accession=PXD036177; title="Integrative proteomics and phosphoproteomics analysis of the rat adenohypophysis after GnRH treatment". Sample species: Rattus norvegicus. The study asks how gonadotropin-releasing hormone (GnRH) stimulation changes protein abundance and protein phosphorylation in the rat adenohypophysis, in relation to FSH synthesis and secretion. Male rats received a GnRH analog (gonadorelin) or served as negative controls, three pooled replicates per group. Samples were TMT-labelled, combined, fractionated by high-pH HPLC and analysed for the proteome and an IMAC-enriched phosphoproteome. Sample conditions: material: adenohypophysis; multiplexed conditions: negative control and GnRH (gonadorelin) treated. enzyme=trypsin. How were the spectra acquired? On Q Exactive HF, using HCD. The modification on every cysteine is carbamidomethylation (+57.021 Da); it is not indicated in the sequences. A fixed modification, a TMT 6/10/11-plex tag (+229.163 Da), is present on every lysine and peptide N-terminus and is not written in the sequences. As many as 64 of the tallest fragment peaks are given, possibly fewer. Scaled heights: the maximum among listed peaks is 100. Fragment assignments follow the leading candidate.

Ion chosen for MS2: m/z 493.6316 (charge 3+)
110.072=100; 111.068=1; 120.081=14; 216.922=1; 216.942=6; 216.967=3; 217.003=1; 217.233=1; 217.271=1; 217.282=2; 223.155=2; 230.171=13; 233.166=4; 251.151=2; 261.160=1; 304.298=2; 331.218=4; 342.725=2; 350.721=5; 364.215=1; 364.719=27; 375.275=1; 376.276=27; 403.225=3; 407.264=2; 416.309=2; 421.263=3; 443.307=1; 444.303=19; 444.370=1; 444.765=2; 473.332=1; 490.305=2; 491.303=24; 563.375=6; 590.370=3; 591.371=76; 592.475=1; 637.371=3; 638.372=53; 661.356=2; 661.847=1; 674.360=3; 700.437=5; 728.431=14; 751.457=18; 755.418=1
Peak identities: 376.276: y1, 491.303: y2, 638.372: y3, 751.457: y4, 444.765: y5++, 331.218: b1, 444.303: b2, 591.371: b3, 728.431: b4, 364.719: b4++, 421.263: b5++, 416.309: a2, 563.375: a3, 700.437: a4, 223.155: int. HL-CO, 233.166: int. IF-CO, 251.151: int. HL, 261.160: int. IF, 110.072: immonium H, 120.081: immonium F, 230.171: intact tag
Interpretation: TIFHLFDK [99%]
PTMs: only the fixed ones
Calculated mass: 1477.8699 Da
Explained intensity: 89%
Organism: Rattus norvegicus